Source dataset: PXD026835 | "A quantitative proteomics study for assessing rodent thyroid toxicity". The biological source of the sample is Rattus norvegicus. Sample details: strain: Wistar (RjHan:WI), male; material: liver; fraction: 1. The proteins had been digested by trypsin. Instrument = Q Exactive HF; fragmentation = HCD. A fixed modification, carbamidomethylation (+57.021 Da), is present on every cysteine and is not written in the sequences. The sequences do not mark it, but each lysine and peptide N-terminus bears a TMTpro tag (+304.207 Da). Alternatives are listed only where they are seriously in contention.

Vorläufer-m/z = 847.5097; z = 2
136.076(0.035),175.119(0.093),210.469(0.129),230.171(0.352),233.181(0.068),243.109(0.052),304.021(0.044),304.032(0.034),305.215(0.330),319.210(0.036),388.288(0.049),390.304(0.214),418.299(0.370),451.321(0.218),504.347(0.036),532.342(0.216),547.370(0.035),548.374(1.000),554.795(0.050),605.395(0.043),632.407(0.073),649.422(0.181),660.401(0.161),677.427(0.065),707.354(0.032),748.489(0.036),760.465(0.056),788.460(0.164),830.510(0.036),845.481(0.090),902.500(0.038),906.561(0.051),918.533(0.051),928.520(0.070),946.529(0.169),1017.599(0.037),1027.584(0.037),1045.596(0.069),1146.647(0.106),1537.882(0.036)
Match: LNQQGTVTPK - 0.99
Chemical formula: C62[13C]14H130N16[15N]4O22
Theoretical neutral mass: 1693.0020 Da
Intensity explained: 76%
Backbone bonds with an ion: 9 of 9
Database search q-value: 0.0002
Species: Rattus norvegicus
Measured neutral mass: 1693.005 Da
Residues the ladder does not order: none
Fragment assignments: internal-NQ at 243.109, cleaved tag at 305.215, a_1+ at 390.304, b_1+ at 418.299, y_1+ at 451.321, a_2+ at 504.347, b_2+ at 532.342, y_2+ at 548.374, a_3+ at 632.407, y_3+ at 649.422, b_3+ at 660.401, y_4+ at 748.489, a_4+ at 760.465, b_4+ at 788.460, b_5+ at 845.481, y_6+ at 906.561, a_6+ at 918.533, b_6-H2O+ at 928.520, b_6+ at 946.529, y_7-NH3+ at 1017.599, b_7-H2O+ at 1027.584, b_7+ at 1045.596, b_8+ at 1146.647